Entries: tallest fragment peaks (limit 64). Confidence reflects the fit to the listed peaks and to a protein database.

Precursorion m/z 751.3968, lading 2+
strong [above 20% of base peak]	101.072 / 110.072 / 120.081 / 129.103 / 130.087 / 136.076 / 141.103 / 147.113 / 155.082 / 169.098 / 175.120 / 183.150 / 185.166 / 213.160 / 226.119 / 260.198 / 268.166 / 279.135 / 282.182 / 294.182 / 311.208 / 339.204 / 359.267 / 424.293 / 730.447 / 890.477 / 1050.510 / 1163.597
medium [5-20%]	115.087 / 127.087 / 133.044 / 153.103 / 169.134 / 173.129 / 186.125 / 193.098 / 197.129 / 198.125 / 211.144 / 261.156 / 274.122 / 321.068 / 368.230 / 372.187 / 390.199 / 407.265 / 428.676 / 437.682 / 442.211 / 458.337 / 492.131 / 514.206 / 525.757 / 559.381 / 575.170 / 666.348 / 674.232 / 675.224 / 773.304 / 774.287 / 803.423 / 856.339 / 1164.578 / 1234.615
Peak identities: y1 = 147.113, y2 = 260.198, y3 = 359.267, y4 = 458.337, y5 = 559.381, y7 = 730.447, y8 = 890.477, y9 = 1050.510, y9²⁺ = 525.757, y10 = 1163.597, y11 = 1234.615, y12²⁺ = 666.348, b3 = 268.166, b4 = 339.204, y1-H2O = 129.103, y1-NH3 = 130.087, b2-H2O = 153.103, a4 = 311.208, int GPA = 226.119, int PAL = 282.182, int GNTV = 372.187, int PALC[Carbamidomethyl] = 442.211, int C[Carbamidomethyl]C[Carbamidomethyl]GN = 492.131, immonium C(cam) = 133.044
Candidates:
* LGPALC[Carbamidomethyl]C[Carbamidomethyl]GNTVVLK [confident, 99%]
PTMs: carbamidomethylation on C6 and carbamidomethylation on C7 | Precursor error: -0.1 ppm | Share of listed intensity explained: 48% | Cleavages seen: 11 of 13 | Protein match: aldehyde dehydrogenase (NAD(+)) (NCU00378, Q7RYT1) | Residues: 226-239 | Measured neutral mass: 1500.779 Da | Order taken from the database: L1-G2, G8-N9

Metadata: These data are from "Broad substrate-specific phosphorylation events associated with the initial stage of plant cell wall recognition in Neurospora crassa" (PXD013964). This sample is of Neurospora crassa origin. Conditions of this sample: strain: FGSC 2489; genotype: wild type; medium: Vogel's salts, pre-grown on 2% sucrose; treatment: cellobiose; dose: 0.5%; time: 2 minute. Enzyme: trypsin. MS instrument: Q Exactive.